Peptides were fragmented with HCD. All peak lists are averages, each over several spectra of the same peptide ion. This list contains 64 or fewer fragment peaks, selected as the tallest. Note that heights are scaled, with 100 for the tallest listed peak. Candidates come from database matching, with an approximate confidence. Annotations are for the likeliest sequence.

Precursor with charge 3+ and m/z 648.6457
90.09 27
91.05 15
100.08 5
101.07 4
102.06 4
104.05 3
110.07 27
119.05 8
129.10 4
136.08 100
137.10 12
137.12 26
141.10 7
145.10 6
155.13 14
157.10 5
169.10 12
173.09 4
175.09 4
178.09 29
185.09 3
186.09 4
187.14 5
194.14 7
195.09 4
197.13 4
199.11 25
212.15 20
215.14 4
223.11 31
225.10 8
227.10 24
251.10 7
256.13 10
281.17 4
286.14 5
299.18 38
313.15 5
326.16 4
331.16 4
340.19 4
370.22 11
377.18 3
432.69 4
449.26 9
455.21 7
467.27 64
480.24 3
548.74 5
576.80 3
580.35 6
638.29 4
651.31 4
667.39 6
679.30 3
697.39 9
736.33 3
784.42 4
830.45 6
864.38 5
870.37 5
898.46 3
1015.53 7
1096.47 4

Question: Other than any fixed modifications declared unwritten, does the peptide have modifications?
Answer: Yes, it carries a heavy SILAC label on K18.

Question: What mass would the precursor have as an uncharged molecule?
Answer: A neutral mass of 1942.915 Da follows from (m/z − 1.00728) × 3.

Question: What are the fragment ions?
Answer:
- imm Q, 101.07
- imm E, 102.06
- imm H, 110.07
- imm Y, 136.08
- y1-H2O, 137.12
- internal PA-CO, 141.10
- y1, 155.13
- internal SP-CO, 157.10
- internal PA, 169.10
- internal SP, 185.09
- internal GQ, 186.09
- y2-H2O, 194.14
- internal HG, 195.09
- internal PE-CO, 199.11
- y2, 212.15
- a2, 223.11
- internal SH, 225.10
- internal PE, 227.10
- b2, 251.10
- internal PAS, 256.13
- y3-H2O, 281.17
- y3, 299.18
- internal PASG, 313.15
- internal PEL, 340.19
- y4, 370.22
- y5-H2O, 449.26
- internal PELD, 455.21
- y5, 467.27
- b10-H2O(2+), 548.74
- y11(2+), 576.80
- y6, 580.35
- y7, 667.39
- internal PELDSH, 679.30
- y8, 830.45
- y10, 1015.53
- b10-H2O, 1096.47

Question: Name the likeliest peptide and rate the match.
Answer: YSPELDSHGQYSLPASGK[+8.0142]
ID confidence: confident, 99%

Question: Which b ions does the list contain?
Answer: b2.